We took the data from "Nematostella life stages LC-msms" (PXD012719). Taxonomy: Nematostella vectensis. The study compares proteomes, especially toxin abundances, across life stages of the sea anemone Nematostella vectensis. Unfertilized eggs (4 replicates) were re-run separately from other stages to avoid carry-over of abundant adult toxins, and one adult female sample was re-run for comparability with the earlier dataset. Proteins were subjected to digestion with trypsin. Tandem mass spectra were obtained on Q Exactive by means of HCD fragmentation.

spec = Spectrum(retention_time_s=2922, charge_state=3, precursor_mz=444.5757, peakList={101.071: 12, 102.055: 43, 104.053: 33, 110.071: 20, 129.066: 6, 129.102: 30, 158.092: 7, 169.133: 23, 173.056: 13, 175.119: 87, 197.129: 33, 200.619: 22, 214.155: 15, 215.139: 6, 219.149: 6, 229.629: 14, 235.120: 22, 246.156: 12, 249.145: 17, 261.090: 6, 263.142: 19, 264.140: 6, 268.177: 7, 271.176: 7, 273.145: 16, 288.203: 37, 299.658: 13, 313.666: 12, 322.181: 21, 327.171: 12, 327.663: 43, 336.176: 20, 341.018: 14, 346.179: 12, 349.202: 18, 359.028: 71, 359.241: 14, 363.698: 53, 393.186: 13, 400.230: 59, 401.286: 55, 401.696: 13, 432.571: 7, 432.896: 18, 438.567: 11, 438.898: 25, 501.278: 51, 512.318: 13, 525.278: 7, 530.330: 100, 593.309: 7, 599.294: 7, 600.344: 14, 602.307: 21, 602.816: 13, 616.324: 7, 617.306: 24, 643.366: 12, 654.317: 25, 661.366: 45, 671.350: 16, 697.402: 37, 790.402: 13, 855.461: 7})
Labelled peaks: 175.12 -> y1 | 288.20 -> y2 | 401.29 -> y3 | 530.33 -> y4 | 661.37 -> y5 | 790.40 -> y6 | 602.31 -> y9++ | 671.35 -> b5 | 336.18 -> b5++ | 401.70 -> b6++ | 158.09 -> y1-NH3 | 271.18 -> y2-NH3 | 512.32 -> y4-H2O | 643.37 -> y5-H2O | 322.18 -> y5-H2O++ | 593.31 -> y9-H2O++ | 268.18 -> b2-NH3 | 525.28 -> b4-NH3 | 263.14 -> b4-NH3++ | 654.32 -> b5-NH3 | 327.17 -> b5-H2O++ | 327.66 -> b5-NH3++ | 393.19 -> b6-NH3++ | 438.57 -> precursor-H2O+++ | 438.90 -> precursor-NH3+++ | 261.09 -> internal EM | 101.07 -> immonium Q | 102.06 -> immonium E | 104.05 -> immonium M
Candidates:
- KRQEEMEILR | 99%
Precursor error: +1.9 ppm | Protein: Septin-type G domain-containing protein (NEMVEDRAFT_v1g240575, A7RTI7) | Location: 89-98 | Protein's organism: Nematostella vectensis | Order not shown by the fragments: R2-E4